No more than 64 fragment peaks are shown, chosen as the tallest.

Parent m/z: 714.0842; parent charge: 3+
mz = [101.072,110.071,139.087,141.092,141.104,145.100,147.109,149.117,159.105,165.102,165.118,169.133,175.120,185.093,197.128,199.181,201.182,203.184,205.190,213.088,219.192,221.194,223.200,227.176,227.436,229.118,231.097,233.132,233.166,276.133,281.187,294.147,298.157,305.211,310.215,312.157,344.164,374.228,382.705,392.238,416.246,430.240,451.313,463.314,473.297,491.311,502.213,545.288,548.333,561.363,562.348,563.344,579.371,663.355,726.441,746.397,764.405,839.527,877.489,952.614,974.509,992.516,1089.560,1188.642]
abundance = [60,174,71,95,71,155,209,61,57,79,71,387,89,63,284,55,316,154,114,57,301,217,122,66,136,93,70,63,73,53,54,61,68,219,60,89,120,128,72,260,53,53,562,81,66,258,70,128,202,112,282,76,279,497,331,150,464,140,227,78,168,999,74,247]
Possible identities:
* [iTRAQ8plex]-SVGN[Deamidated]TIDPVILFQK[iTRAQ8plex], 99%
PTMs: an iTRAQ 8-plex tag on the N-terminus, deamidation on N4 and an iTRAQ 8-plex tag on K14
Molecular formula: C84[13C]14H162N22[15N]2O28
Precursor error: -4.3 ppm
Share of listed intensity explained: 65%
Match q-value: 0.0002
Species: Capra hircus
Stretches of unproven order: none
Peak identities: 101.072 = immonium Q; 169.133 = internal-PV-CO; 185.093 = internal-DP-CO; 197.128 = internal-PV; 199.181 = internal-IL-CO; 213.088 = internal-DP; 227.176 = internal-IL; 229.118 = internal-ID; 276.133 = internal-FQ; 305.211 = whole tag; 392.238 = b1; 451.313 = y1; 463.314 = a2; 473.297 = b2-H2O; 491.311 = b2; 548.333 = b3; 561.363 = y2-H2O; 562.348 = y2-NH3; 579.371 = y2; 663.355 = b4; 726.441 = y3; 746.397 = b5-H2O; 764.405 = b5; 839.527 = y4; 877.489 = b6; 952.614 = y5; 974.509 = b7-H2O; 992.516 = b7; 1089.560 = b8; 1188.642 = b9

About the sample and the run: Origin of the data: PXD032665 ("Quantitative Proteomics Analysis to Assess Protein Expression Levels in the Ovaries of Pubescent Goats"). Origin (species): Capra hircus. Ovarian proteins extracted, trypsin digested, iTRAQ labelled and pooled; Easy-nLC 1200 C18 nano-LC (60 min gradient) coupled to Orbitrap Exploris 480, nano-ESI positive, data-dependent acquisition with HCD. Sample conditions: strain: Anhui white goat; material: ovary; itraq mix: prepubertal and pubertal ovaries. Proteolysis was carried out with trypsin.